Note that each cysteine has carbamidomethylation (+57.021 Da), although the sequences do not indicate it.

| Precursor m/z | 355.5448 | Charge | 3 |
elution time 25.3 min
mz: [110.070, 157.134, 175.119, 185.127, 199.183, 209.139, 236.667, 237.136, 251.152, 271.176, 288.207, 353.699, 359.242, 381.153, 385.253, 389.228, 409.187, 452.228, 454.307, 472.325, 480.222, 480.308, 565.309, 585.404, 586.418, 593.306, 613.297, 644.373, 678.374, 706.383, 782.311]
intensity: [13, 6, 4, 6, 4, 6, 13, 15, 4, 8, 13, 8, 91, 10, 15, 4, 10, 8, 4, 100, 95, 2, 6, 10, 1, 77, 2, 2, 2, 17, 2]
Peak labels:
mz,ion
175.119,y1 +R
288.207,y2 +L
359.242,y3 +A
472.325,y4 +L
236.667,y4²⁺
585.404,y5 +L
237.136,b2 +HV
409.187,b4 +DG
480.222,b5 +A
593.306,b6 +L
706.383,b7 +L
353.699,b7²⁺
271.176,y2-NH3
209.139,a2
452.228,a5
565.309,a6
110.070,imm. H
Interpretation: HVDGALLALR, probability 99%
PTMs: none
Molecular formula: C47H81N15O13
Precursor mass error: -1.2 ppm
Bonds covered: 7 of 9
Species: Cicer arietinum
Measured neutral mass: 1063.613 Da
Order not fixed by the main ion series: H1-V2, D3-G4

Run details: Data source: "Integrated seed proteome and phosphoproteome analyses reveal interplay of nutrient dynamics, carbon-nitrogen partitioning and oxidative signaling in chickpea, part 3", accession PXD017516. The specimen is from Cicer arietinum. Phosphoproteome study of chickpea seeds across three sequential developmental phases (nutrient synthesis, accumulation and utilization), spanning the photoheterotrophic developing seed to mature and germinating seeds. TiO2-enriched phosphopeptides from each phase were analysed in triplicate. Digestion was done with trypsin. The spectra were recorded on TripleTOF 6600.